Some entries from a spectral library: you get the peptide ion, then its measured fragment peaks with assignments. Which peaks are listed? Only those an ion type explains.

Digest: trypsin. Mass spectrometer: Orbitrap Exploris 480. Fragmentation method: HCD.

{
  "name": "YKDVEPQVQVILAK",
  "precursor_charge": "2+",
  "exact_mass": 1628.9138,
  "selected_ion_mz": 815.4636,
  "mz_values": [1338.763,1299.696,1223.736,1186.609,1124.667,1106.655,1087.541,995.625,959.484,770.513,733.931,671.444,665.398,635.303,617.290,607.309,552.314,544.275,543.387,506.261,478.266,472.240,453.246,444.318,407.193,389.182,344.144,343.197,331.234,325.187,292.166,275.140,228.134,226.119,218.150,215.103,201.124,200.139,187.108,185.128,147.113,136.076,130.086,129.102],
  "intensity_values": [233,48,88,73,217,36,54,759,42,55,82,74,150,181,32,49,170,40,54,75,55,70,115,95,230,52,53,45,111,90,206,57,37,95,144,50,35,37,46,38,144,217,63,999],
  "ion": ["y12","b11","y11","b10","y10","y10-H2O","b9","y9","b8","y7","y13(2+)","y6","internal-PQVQVI","b5","b5-H2O","a5","internal-PQVQV","b9(2+)","y5","b4","a4","internal-KDVE","internal-PQVQ","y4","b3","b3-H2O","internal-DVE","internal-KDV","y3","internal-PQV","b2","b2-NH3","internal-QV","internal-PQ","y2","internal-DV","y2-NH3","y2-H2O","internal-DV-CO","internal-LA","y1","imm Y","y1-NH3","y1-H2O"]
}
Certainty: 0.99

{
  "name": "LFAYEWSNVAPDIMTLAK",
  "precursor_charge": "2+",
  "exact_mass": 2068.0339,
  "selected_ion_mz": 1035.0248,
  "mz_values": [1574.786,1445.745,1259.666,1172.635,1110.520,1058.592,959.523,888.485,810.380,791.436,676.406,671.344,624.303,596.309,563.322,558.261,550.228,511.218,487.228,479.192,457.211,432.282,397.208,382.176,372.190,364.150,332.197,331.234,326.171,301.151,293.114,261.160,235.108,233.165,219.113,218.150,215.139,213.087,207.113,159.092,147.113,136.076,129.102,120.081],
  "intensity_values": [102,277,481,242,55,242,953,999,78,55,225,96,79,89,261,125,60,155,54,84,84,239,57,98,72,195,608,92,161,54,234,637,196,385,69,158,57,80,179,188,86,294,123,244],
  "ion": ["y14","y13","y12","y11","b9","y10","y9","y8","b6","y7","y6","internal-PDIMTL","b5","a5","y5","internal-PDIMT","internal-AYEW","internal-FAYE","internal-WSNV","internal-YEW","internal-PDIM","y4","internal-APDI","internal-FAY","internal-SNVA","internal-AYE","b3","y3","internal-PDI","internal-SNV","internal-YE","b2","internal-AY","a2","internal-FA","y2","internal-TL","internal-PD","internal-AY-CO","imm W","y1","imm Y","y1-H2O","imm F"]
}
Certainty: 0.99

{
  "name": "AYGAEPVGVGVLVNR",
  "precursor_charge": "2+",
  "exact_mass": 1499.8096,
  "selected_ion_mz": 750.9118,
  "mz_values": [1266.714,1209.694,1138.656,1121.646,1120.649,1009.614,992.589,912.561,813.493,756.472,657.403,600.382,509.308,505.311,501.314,492.209,474.198,464.213,421.171,388.230,363.166,353.218,335.171,292.129,289.162,258.109,254.150,235.108,227.103,221.092,207.113,201.087,197.129,175.119,169.133,136.075,129.066],
  "intensity_values": [108,24,122,16,14,999,43,80,304,50,251,30,18,101,68,54,14,44,40,36,84,27,59,277,42,63,33,81,21,34,146,47,38,34,75,91,60],
  "ion": ["y13","y12","y11","y11-H2O iso1","y11-H2O","y10","y10-NH3","y9","y8","y7","y6","y5","internal-PVGVGV","y10(2+)","y4","b5","b5-H2O","a5","internal-YGAE","y3","b4","internal-PVGV","a4","b3","y2","internal-GAE","internal-PVG","b2","internal-EP","internal-YG","a2","internal-AE","internal-PV","y1","internal-PV-CO","imm Y","internal-GA"]
}
Certainty: 0.99

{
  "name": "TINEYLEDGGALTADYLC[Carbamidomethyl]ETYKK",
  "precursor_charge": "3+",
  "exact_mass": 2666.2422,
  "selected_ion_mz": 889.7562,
  "mz_values": [1804.839,1689.814,1575.769,1504.734,1391.650,1290.603,1227.062,1219.565,1104.539,1023.988,967.446,958.439,941.476,902.924,845.411,828.392,752.871,696.328,668.362,621.287,603.277,539.319,520.241,458.225,438.271,407.156,389.146,358.160,329.182,301.114,293.113,277.155,275.208,249.160,244.093,243.134,230.077,228.134,226.082,216.098,215.139,187.144,147.113,136.076,129.102],
  "intensity_values": [37,43,30,120,293,222,26,186,159,73,74,34,102,60,67,154,29,40,52,29,34,79,45,101,47,243,30,26,121,74,29,52,49,71,283,47,39,27,89,108,268,999,51,213,97],
  "ion": ["y16","y15","y13","y12","y11","y10","y21(2+)","y9","y8","y18(2+)","y17(2+)","y17-H2O(2+)","y7","y16(2+)","y15(2+)","y6","y12(2+)","y11(2+)","y5","b5","b5-H2O","y4","internal-INEY","b4","y3","internal-NEY","internal-NEY-H2O","internal-LED","b3","internal-DGGA","internal-EY","internal-YL","y2","internal-YL-CO","internal-NE","internal-LE","internal-DGG","internal-IN","internal-NE-H2O","internal-NE-CO","b2","a2","y1","imm Y","y1-H2O"]
}
Certainty: 0.99

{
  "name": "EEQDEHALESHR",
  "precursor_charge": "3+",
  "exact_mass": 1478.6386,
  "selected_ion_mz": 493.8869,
  "mz_values": [712.373,641.337,602.772,602.281,547.255,528.252,489.741,480.737,425.220,399.210,312.179,241.082,231.098,175.119,158.092,112.087,110.071],
  "intensity_values": [687,518,462,213,151,436,112,126,260,393,112,295,133,999,312,151,859],
  "ion": ["y6","y5","y10-NH3(2+)","y10-H2O(2+)","y9(2+)","y4","y8(2+)","y8-H2O(2+)","y7(2+)","y3","y2","b2-H2O","a2","y1","y1-NH3","imm R-NH3","imm H"]
}
Certainty: 0.99